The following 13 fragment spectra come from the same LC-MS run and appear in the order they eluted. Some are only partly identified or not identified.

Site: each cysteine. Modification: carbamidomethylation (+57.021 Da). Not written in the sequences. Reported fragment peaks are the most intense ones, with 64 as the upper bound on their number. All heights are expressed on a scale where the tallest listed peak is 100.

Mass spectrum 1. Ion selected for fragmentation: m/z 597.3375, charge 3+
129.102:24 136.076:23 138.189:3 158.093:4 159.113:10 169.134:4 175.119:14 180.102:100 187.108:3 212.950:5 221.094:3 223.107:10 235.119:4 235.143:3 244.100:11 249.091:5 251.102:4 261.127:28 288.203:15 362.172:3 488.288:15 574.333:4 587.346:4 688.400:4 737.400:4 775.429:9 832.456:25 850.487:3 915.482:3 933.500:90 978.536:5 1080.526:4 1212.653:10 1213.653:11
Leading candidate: none found
Part of the spectrum fits: IM(ox)TGSTVAELR (2+), giving y(1)+ 175.119, b(2)+ 261.127, y(2)+ 288.203, b(3)+ 362.172, y(6)+ 688.400, y(7)+ 775.429, y(8)+ 832.456, y(9)+ 933.500

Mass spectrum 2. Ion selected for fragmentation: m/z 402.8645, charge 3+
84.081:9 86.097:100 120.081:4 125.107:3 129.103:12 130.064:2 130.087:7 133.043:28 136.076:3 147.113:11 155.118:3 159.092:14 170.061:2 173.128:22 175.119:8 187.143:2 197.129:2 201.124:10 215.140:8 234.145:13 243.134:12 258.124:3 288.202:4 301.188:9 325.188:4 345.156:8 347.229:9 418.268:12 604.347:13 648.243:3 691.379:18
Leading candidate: unidentified

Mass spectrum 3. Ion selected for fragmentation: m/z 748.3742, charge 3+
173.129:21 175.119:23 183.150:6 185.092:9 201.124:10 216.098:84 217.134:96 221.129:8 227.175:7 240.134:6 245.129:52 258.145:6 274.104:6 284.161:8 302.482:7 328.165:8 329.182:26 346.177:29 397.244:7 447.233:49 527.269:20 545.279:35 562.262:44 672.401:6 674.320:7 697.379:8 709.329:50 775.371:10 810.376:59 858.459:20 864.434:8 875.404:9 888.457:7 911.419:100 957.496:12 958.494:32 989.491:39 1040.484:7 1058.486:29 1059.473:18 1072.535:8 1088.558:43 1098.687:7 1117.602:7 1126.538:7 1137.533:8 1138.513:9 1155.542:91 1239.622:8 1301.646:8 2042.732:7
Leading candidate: ISLTEKGEMVPFTTFDTNGR
Match confidence: confident
Theoretical neutral mass: 2242.0940 Da
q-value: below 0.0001
Fragment assignments:
- 175.119: y(1)+
- 346.177: y(3)+
- 447.233: y(4)+
- 562.262: y(5)+
- 709.329: y(6)+
- 810.376: y(7)+
- 911.419: y(8)+
- 1058.486: y(9)+
- 1155.542: y(10)+
- 201.124: b(2)+
- 672.401: b(6)+
- 858.459: b(8)+
- 989.491: b(9)+
- 1088.558: b(10)+
- 1040.484: y(9)-H2O+
- 1137.533: y(10)-H2O+
- 1138.513: y(10)-NH3+
- 397.244: b(4)-H2O+
- 173.129: a(2)+
- 217.134: internal PF-CO
- 240.134: internal EK-H2O
- 245.129: internal PF
- 258.145: internal EK
Apparently also in the isolation window: TNLLGSEILGTANPYAVGGTHR (3+), giving b(2)+ 216.098, b(3)+ 329.182, y(5)+ 527.269, y(7)+ 697.379, y(9)+ 957.496

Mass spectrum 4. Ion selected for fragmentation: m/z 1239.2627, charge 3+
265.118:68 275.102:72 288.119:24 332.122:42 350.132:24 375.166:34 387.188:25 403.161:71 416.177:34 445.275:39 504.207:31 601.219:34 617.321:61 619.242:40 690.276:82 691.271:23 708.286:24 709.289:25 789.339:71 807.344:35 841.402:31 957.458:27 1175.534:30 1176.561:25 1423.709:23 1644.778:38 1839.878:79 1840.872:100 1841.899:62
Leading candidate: EYGATDAVITGDGGTLLGGQPVQQNVWM(ox)SHGDQVAK
Match confidence: possible
Fragment assignments:
- 445.275: y(4)+
- 617.321: y(6)+
- 841.402: y(8)+
- 1839.878: y(16)+
- 350.132: b(3)+
- 708.286: b(7)+
- 807.344: b(8)+
- 275.102: b(2)-H2O+
- 332.122: b(3)-H2O+
- 403.161: b(4)-H2O+
- 504.207: b(5)-H2O+
- 619.242: b(6)-H2O+
- 690.276: b(7)-H2O+
- 789.339: b(8)-H2O+
- 1175.534: b(12)-H2O+
- 265.118: a(2)+
- 288.119: internal ATD
- 1840.872: y(16)+ M+1

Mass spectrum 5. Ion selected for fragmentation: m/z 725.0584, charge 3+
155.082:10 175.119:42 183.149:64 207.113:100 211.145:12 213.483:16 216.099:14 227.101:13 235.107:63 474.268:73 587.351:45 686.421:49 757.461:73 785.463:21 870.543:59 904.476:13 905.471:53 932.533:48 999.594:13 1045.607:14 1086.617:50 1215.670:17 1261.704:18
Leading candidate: none found
Part of the spectrum fits: AYESELAVLGIER (2+), giving y(1)+ 175.119, b(2)+ 235.107, y(4)+ 474.268, y(5)+ 587.351, y(6)+ 686.421, y(7)+ 757.461, y(8)+ 870.543, y(10)+ 1086.617

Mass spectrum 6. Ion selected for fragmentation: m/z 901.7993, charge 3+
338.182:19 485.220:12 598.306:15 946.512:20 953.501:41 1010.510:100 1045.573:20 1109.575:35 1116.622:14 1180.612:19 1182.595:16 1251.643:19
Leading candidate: LDARPTDLATQQAAAAVGQNILM(ox)YR
Match confidence: probable
Theoretical neutral mass: 2702.3810 Da
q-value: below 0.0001
Fragment assignments:
- 338.182: y(2)+
- 485.220: y(3)+
- 598.306: y(4)+
- 1010.510: y(8)+
- 1109.575: y(9)+
- 1180.612: y(10)+
- 1251.643: y(11)+
- 953.501: b(9)+
- 1182.595: b(11)+
- 946.512: y(8)-CH4SO+
- 1045.573: y(9)-CH4SO+

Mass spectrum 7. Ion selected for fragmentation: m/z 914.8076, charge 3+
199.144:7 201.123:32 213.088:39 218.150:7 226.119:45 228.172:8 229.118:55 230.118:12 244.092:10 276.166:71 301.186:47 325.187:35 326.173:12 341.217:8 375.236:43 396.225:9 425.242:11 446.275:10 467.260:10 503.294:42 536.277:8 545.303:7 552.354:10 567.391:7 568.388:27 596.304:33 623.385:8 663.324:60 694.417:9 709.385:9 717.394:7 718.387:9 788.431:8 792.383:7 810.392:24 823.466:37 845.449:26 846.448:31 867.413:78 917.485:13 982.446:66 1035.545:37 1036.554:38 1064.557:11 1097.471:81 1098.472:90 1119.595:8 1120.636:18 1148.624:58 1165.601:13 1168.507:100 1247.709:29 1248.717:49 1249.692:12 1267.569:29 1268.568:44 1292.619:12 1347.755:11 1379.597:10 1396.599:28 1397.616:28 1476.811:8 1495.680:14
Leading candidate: no peptide assigned
Part of the spectrum fits: KVPQVAAEPDLVVEVADDGFCGAVTR (3+), giving b(2)+ 228.172, y(2)+ 276.166, y(3)+ 375.236, y(4)+ 446.275, y(5)+ 503.294, b(5)+ 552.354, b(6)+ 623.385, y(6)+ 663.324, y(7)+ 810.392, b(8)+ 823.466, y(8)+ 867.413, y(9)+ 982.446, b(10)+ 1035.545, y(10)+ 1097.471, b(11)+ 1148.624, y(11)+ 1168.507, y(12)+ 1267.569, y(14)+ 1495.680

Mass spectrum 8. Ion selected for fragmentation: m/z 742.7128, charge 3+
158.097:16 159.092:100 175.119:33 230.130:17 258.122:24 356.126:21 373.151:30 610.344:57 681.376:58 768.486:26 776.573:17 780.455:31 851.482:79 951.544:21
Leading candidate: WADITGM(ox)TAAELVAVAGAHAVR
Match confidence: probable
Theoretical neutral mass: 2225.1263 Da
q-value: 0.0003
Fragment assignments:
- 175.119: y(1)+
- 610.344: y(6)+
- 681.376: y(7)+
- 780.455: y(8)+
- 851.482: y(9)+
- 258.122: b(2)+
- 373.151: b(3)+
- 230.130: a(2)+
- 159.092: imm(W)

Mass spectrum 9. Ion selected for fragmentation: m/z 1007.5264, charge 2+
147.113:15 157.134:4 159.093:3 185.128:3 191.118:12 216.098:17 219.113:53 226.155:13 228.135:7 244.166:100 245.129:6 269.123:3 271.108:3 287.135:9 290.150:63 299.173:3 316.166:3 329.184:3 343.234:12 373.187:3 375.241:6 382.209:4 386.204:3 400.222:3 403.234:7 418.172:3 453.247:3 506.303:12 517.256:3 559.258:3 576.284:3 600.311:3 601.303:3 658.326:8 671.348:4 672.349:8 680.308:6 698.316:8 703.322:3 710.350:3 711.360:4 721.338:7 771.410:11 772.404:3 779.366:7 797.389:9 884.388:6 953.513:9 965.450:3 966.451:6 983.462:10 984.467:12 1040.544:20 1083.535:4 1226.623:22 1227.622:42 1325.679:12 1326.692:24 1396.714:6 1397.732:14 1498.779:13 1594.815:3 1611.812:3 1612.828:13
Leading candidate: FAALNTAVWSGGSFVYVPK
Match confidence: confident
Theoretical neutral mass: 2013.0360 Da
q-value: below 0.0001
Fragment assignments:
- 147.113: y(1)+
- 244.166: y(2)+
- 343.234: y(3)+
- 506.303: y(4)+
- 953.513: y(9)+
- 1040.544: y(10)+
- 1226.623: y(11)+
- 1325.679: y(12)+
- 1396.714: y(13)+
- 1611.812: y(15)+
- 219.113: b(2)+
- 290.150: b(3)+
- 403.234: b(4)+
- 226.155: y(2)-H2O+
- 600.311: b(6)-H2O+
- 601.303: b(6)-NH3+
- 671.348: b(7)-H2O+
- 771.410: b(8)-NH3+
- 191.118: a(2)+
- 375.241: a(4)+
- 157.134: internal AL-CO
- 185.128: internal AL
- 216.098: internal NT
- 228.135: internal LN
- 269.123: internal NTA-H2O
- 287.135: internal NTA
- 299.173: internal ALN
- 329.184: internal LNT
- 373.187: internal VWS
- 386.204: internal NTAV
- 400.222: internal ALNT
- 159.093: imm(W)

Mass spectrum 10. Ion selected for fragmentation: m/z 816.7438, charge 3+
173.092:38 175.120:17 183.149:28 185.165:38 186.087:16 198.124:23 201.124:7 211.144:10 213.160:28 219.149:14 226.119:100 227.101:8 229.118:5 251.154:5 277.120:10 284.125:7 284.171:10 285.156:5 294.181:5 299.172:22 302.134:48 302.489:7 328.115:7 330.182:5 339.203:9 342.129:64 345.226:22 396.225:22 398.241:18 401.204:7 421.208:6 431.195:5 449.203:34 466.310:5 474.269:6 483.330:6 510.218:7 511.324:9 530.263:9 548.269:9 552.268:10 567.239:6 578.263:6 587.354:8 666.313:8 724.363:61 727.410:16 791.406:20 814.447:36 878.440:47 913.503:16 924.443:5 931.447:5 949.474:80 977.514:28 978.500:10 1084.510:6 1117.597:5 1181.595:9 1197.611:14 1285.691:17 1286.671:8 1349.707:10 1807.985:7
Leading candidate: TAEFVPLPEDPAGFVSGM(ox)IEGLR
Match confidence: confident
Theoretical neutral mass: 2447.2043 Da
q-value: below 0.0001
Fragment assignments:
- 175.120: y(1)+
- 345.226: y(3)+
- 474.269: y(4)+
- 587.354: y(5)+
- 294.181: y(5)++
- 791.406: y(7)+
- 878.440: y(8)+
- 977.514: y(9)+
- 1181.595: y(11)+
- 1349.707: y(13)+
- 173.092: b(2)+
- 302.134: b(3)+
- 449.203: b(4)+
- 548.269: b(5)+
- 727.410: y(7)-CH4SO+
- 814.447: y(8)-CH4SO+
- 1117.597: y(11)-CH4SO+
- 1285.691: y(13)-CH4SO+
- 284.125: b(3)-H2O+
- 431.195: b(4)-H2O+
- 530.263: b(5)-H2O+
- 421.208: a(4)+
- 226.119: internal PAG
- 342.129: internal PED
- 510.218: internal PEDPA
- 552.268: internal PLPED
- 567.239: internal PEDPAG

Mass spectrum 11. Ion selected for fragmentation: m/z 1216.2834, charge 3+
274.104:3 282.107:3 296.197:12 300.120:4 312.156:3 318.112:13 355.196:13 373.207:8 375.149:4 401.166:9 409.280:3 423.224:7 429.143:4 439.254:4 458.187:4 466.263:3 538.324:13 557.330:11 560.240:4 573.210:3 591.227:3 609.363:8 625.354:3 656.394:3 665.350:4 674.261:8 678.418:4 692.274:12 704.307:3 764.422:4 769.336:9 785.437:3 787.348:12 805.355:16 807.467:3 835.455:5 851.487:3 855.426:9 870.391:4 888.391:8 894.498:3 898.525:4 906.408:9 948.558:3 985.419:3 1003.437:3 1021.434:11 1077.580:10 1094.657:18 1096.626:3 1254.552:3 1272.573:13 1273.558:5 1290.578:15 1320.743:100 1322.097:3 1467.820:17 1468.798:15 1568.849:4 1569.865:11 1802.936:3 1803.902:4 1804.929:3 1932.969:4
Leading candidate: no confident match

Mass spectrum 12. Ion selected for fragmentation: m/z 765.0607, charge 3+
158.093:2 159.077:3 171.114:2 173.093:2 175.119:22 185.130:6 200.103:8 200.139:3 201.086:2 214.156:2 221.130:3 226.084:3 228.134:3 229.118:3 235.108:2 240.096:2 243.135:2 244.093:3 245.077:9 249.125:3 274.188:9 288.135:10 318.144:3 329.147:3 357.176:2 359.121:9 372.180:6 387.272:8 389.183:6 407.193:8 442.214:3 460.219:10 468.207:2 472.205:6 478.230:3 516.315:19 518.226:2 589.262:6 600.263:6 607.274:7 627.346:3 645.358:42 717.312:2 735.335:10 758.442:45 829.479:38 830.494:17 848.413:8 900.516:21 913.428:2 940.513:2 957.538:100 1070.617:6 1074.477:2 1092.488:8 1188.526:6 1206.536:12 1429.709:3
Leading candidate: unassigned

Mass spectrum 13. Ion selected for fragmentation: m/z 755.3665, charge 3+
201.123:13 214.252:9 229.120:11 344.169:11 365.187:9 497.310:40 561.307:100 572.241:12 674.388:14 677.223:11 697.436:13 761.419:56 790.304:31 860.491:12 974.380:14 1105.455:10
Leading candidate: MSDPDMIDSIIDAVSIPVM(ox)AK
Match confidence: probable
Theoretical neutral mass: 2263.0786 Da
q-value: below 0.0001
Protein: Pyridoxal 5'-phosphate synthase subunit PdxS (pdxS, A0AAD3X558)
Fragment assignments:
- 365.187: y(3)+
- 561.307: y(5)+
- 674.388: y(6)+
- 761.419: y(7)+
- 860.491: y(8)+
- 677.223: b(6)+
- 790.304: b(7)+
- 1105.455: b(10)+
- 201.123: y(2)-NH3+
- 497.310: y(5)-CH4SO+
- 229.120: internal ID
- 572.241: internal PDMID

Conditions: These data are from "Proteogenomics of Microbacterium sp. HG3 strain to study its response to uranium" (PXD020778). Origin (species): Microbacterium sp. Recorded for this sample: strain: HG3. Proteolysis was carried out with trypsin. Data acquired on Q Exactive HF.